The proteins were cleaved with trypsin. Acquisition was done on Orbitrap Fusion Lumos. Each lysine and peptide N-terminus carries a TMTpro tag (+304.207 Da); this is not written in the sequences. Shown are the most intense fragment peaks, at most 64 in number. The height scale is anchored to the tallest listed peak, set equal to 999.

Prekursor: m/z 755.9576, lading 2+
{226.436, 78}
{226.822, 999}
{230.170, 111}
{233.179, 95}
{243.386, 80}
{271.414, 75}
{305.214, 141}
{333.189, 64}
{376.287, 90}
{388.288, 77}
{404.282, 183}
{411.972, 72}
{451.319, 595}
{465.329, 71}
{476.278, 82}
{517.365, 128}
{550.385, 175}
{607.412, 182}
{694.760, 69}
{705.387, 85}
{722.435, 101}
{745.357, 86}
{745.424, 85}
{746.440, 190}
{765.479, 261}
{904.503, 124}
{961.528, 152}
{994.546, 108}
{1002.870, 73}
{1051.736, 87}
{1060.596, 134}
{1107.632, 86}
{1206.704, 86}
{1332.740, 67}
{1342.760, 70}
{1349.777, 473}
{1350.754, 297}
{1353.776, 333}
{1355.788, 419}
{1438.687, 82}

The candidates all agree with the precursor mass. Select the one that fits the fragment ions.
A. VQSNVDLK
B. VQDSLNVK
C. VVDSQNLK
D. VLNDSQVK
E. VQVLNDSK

Option D: VLNDSQVK. b and y ions matched in the spectrum: 4 for A, 6 for B, 4 for C, 10 for D and 4 for E.

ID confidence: 95%
Interpreted peaks:
* 451.32 = y_1
* 550.39 = y_2
* 765.48 = y_4
* 994.55 = y_6
* 1107.63 = y_7
* 404.28 = b_1
* 517.37 = b_2
* 746.44 = b_4
* 961.53 = b_6
* 1060.60 = b_7
* 376.29 = a_1
* 305.21 = whole tag